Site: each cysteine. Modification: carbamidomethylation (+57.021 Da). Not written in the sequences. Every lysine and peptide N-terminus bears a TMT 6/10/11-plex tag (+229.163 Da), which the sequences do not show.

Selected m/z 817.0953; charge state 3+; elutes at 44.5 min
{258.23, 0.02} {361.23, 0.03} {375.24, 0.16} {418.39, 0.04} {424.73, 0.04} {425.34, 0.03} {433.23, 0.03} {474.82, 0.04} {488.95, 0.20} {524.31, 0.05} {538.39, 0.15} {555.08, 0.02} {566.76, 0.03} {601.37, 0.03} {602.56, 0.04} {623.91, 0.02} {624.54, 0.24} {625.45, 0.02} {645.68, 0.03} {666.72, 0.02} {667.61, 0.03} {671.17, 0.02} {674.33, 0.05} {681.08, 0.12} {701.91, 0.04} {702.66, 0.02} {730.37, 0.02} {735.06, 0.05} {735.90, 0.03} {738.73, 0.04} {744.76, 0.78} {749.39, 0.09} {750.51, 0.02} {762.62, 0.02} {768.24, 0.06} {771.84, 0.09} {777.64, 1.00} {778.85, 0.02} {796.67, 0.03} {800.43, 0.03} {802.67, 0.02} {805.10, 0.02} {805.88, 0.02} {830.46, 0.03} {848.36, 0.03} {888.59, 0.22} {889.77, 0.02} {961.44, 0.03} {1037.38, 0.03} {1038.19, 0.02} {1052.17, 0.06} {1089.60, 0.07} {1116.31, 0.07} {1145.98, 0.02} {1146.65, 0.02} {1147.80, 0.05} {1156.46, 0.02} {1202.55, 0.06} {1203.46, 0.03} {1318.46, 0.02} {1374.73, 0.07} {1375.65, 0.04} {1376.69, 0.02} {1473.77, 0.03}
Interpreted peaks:
- 375.24: b5++
- 418.39: b2
- 424.73: b6++
- 488.95: b7++
- 538.39: b8++
- 624.54: b10++
- 674.33: y6
- 681.08: b11++
- 744.76: b18+++ or b12++
- 749.39: b5
- 750.51: b5 isotope
- 771.84: b19-NH3+++ or b19-H2O+++
- 777.64: b19+++
- 848.36: b6
- 888.59: b14++
- 961.44: y8
- 1052.17: b17++
- 1089.60: y9
- 1116.31: b18++
- 1202.55: y10
- 1203.46: y10 isotope
- 1374.73: y12
- 1375.65: y12 isotope
- 1473.77: y13
Likeliest peptide: STPPHVQVGDIQMRPTEQVT - firm, 99%
Elemental formula: C102[13C]4H174N29[15N]O34S
Calculated monoisotopic mass: 2448.2634 Da
Precursor error: +0.3 ppm
Intensity explained: 77%
Bond coverage: 12 of 19
Species: Mus musculus
Order not shown by the fragments: S1-T2, P3-H5, G9-D10, M13-R14, P15-E17

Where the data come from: The study covers Homo sapiens and Mus musculus. Sample details: material: sorted blood reticulocytes; method: TMT multiplexed, SPS-MS3 with FAIMS; fraction: BPRP fraction 12. Proteins were cut into peptides with trypsin. Spectra were acquired by CID fragmentation. MS2 resolution: low (0.5 m/z tolerance).